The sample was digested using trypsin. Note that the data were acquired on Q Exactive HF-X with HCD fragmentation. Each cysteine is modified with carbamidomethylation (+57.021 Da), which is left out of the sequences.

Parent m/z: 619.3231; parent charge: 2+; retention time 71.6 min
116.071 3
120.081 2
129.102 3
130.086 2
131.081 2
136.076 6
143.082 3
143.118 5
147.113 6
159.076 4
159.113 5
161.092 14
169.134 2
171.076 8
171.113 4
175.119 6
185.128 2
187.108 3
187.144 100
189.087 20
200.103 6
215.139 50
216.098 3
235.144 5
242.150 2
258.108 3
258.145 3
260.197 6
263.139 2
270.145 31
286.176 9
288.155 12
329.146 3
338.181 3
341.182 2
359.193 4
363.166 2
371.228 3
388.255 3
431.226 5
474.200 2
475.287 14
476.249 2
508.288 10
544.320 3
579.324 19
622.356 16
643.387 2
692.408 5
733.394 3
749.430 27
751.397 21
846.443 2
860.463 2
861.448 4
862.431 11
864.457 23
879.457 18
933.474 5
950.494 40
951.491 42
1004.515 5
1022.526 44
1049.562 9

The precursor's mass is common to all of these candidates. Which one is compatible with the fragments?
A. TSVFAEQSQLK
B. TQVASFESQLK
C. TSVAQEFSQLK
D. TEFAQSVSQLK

Best fit: C
b and y ions matched: 8 for A, 5 for B, 12 for C and 4 for D.

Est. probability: 0.99
Fragment ions:
120.081,immonium F
129.102,y1-18
130.086,y1-17
147.113,y1
161.092,a2
171.076,b2-18
189.087,b2
258.145,internal SVA
260.197,y2
270.145,b3-18
288.155,b3
329.146,internal AQE
341.182,b4-18
359.193,b4
363.166,internal FSQ
371.228,y3-17
388.255,y3
431.226,y7-18(2+)
475.287,y4
476.249,internal FSQL
622.356,y5
733.394,y6-18
751.397,y6
861.448,y7-18
862.431,y7-17
879.457,y7
933.474,y8-17
950.494,y8
1049.562,y9
Likely interfering peptide: TLASDGIAGLYR (2+, m/z 618.83): y1 175.119, b2 215.139, b3 286.176, y2 338.181, y4 508.288, y5 579.324, y6 692.408, y7 749.430, y8 864.457, y9 951.491, y10 1022.526